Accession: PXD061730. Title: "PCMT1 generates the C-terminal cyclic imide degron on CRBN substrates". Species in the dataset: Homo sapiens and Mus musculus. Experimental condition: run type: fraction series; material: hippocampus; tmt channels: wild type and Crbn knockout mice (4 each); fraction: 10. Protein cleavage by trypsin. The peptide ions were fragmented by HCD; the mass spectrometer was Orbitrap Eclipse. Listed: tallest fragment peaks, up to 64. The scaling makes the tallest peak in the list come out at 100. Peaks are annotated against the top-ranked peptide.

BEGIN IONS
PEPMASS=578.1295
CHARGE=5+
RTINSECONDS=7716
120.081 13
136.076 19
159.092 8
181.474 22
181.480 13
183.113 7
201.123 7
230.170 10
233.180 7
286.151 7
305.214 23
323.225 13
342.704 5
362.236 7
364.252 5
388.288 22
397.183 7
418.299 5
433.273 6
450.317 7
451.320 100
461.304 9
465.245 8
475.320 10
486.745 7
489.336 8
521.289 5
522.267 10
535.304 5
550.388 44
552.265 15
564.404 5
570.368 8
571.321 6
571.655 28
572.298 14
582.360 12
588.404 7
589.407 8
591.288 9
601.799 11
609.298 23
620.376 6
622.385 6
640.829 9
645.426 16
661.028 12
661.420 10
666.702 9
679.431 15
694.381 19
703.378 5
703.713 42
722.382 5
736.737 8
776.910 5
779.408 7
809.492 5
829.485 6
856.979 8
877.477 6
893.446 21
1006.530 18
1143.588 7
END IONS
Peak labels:
451.320  y1
550.388  y2
703.713  b15+++
571.655  b10+++
305.214  whole tag
609.298  b3
893.446  b6
1006.530  b7
679.431  y3
572.298  b8++
661.028  b14+++
522.267  b2
661.420  y3-H2O
591.288  b3-H2O
640.829  b9++
856.979  b10++
465.245  b1
736.737  b16+++
570.368  internal HK[+304.2071]
397.183  internal PGGGQ
183.113  internal SL-H2O
779.408  b5
1143.588  b8
201.123  internal SL
722.382  b4
Candidates, best first: {"[+304.2071]-C[+57.0215]GSLGNIHHK[+304.2071]PGGGQVEVK[+304.2071]": "99%"}
Mods: a TMTpro tag on the N-terminus, carbamidomethylation on C1, a TMTpro tag on K10 and a TMTpro tag on K19
Calculated monoisotopic mass: 2885.6116 Da
Error: -0.2 ppm
Cleavages seen: 15 of 18
Precursor neutral mass: 2885.611 Da
Residues whose order the peaks leave open: P11-G14